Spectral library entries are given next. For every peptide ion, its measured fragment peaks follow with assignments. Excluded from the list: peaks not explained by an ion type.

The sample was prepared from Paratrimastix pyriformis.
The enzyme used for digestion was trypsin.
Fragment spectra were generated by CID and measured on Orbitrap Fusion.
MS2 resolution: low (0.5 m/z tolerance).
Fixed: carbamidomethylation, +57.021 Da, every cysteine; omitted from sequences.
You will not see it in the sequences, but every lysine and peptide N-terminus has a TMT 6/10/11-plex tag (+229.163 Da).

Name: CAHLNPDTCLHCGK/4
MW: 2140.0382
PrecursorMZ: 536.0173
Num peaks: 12
299.91 42 b3²⁺
356.34 24 b4²⁺
365.86 16 y4²⁺
413.50 100 b5²⁺
461.47 14 b2
519.31 24 b7²⁺
552.99 30 y7²⁺
593.34 36 y3
594.42 9 y3 M+1
598.25 32 b3
599.29 9 b3 M+1
658.67 65 y9²⁺
Conf.: 0.99

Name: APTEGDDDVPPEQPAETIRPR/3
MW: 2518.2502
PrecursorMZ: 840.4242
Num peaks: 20
301.21 4 b1
321.82 3 y5²⁺
628.29 7 b4
642.46 2 y5
647.53 3 y11²⁺
695.81 37 y12²⁺
745.71 100 y13²⁺
800.24 13 b6
801.16 7 b6 M+1
802.84 11 y14²⁺
915.42 10 b7
916.32 6 b7 M+1
939.56 6 y8
940.58 3 y8 M+1
1030.49 43 b8
1031.53 22 b8 M+1
1110.51 19 y20²⁺
1129.65 22 b9
1452.72 3 b12
1453.62 3 b12 M+1
Conf.: 0.99

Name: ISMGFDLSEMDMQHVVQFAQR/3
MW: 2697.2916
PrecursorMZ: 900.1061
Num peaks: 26
521.21 36 y4
618.21 14 b4
632.26 20 y5-NH3
649.25 41 y5
650.19 22 y5 M+1
745.81 16 y12²⁺
748.41 100 y6
749.31 49 y6 M+1
765.58 18 b5
847.52 79 y7
848.64 15 y7 M+1
880.26 73 b6
881.30 25 b6 M+1
926.66 70 b14²⁺
975.94 45 b15²⁺
984.59 54 y8
985.58 32 y8 M+1
993.67 26 b7
994.70 21 b7 M+1
1025.49 22 b16²⁺
1080.56 22 b8
1090.02 50 b17²⁺
1179.01 16 y20²⁺
1209.75 32 b9
1358.76 15 y11
1455.78 19 b11
Conf.: 0.99

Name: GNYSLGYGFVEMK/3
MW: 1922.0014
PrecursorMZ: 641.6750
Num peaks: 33
368.34 9 y4²⁺
376.31 70 y1
377.24 6 y1 M+1
411.28 4 b6²⁺
441.81 5 y5²⁺
470.32 3 y6²⁺
489.29 3 y2-H2O
492.69 12 b7²⁺
507.32 75 y2
508.40 5 y2 M+1
521.31 47 b8²⁺
564.23 13 b3
580.29 6 y8²⁺
585.97 12 b9-H2O²⁺
594.89 81 b9²⁺
618.35 25 y3-H2O
636.36 58 y3
651.32 4 b4
708.91 100 b11²⁺
717.41 4 y4-H2O
735.39 31 y4
746.33 5 b5-H2O
764.56 15 b5
774.46 51 b12²⁺
821.58 16 b6
882.47 4 y5
939.50 7 y6
984.52 20 b7
985.55 5 b7 M+1
1041.59 30 b8
1042.69 7 b8 M+1
1188.70 19 b9
1189.60 4 b9 M+1
Conf.: 0.99